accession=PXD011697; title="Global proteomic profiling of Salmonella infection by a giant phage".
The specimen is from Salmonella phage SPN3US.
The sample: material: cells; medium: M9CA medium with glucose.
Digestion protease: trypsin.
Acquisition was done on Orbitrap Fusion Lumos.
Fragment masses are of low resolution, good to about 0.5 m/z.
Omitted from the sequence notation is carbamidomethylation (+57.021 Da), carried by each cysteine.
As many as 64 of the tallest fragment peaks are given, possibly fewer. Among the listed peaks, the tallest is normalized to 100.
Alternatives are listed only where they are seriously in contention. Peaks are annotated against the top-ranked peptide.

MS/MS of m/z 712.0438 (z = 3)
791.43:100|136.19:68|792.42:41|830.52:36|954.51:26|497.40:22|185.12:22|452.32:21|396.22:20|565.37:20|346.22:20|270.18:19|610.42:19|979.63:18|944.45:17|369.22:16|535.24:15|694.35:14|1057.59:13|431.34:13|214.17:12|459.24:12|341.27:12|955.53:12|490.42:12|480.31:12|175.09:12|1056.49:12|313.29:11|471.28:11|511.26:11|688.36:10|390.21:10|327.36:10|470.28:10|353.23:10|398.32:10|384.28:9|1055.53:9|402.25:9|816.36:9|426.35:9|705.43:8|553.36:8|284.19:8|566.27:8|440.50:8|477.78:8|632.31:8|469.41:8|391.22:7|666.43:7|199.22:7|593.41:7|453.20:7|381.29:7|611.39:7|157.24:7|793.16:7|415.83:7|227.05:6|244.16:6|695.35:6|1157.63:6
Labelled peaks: y1 at 175.09; y3 at 402.25; y4 at 565.37; y5 at 694.35; y6 at 791.43; y6^2 at 396.22; y7 at 954.51; y7^2 at 477.78; y8 at 1055.53; b2 at 185.12; b3 at 284.19; b4 at 398.32; b5 at 497.40; b6 at 610.42; b9^2 at 440.50; y3-18 at 384.28; b4-17 at 381.29; b5-17 at 480.31; b6-17 at 593.41; b9-18^2 at 431.34; a5 at 469.41; imm(Y) at 136.19; y4 iso1 at 566.27; b6 iso1 at 611.39; y5 iso1 at 695.35; y6 iso1 at 792.42; y7 iso1 at 955.53
Potential peptides:
* LAVNVIPGDVTTYPEYVQR, 0.99
Elemental formula: C97H152N24O30 | Calculated mass: 2133.1106 Da | Precursor mass error: -0.5 ppm | Intensity explained: 54% | Bond coverage: 13 of 18 | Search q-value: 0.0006 | Protein: Uncharacterized protein (SPN3US_0065, G5DEF8) | Species: Salmonella phage | Precursor neutral mass: 2133.110 Da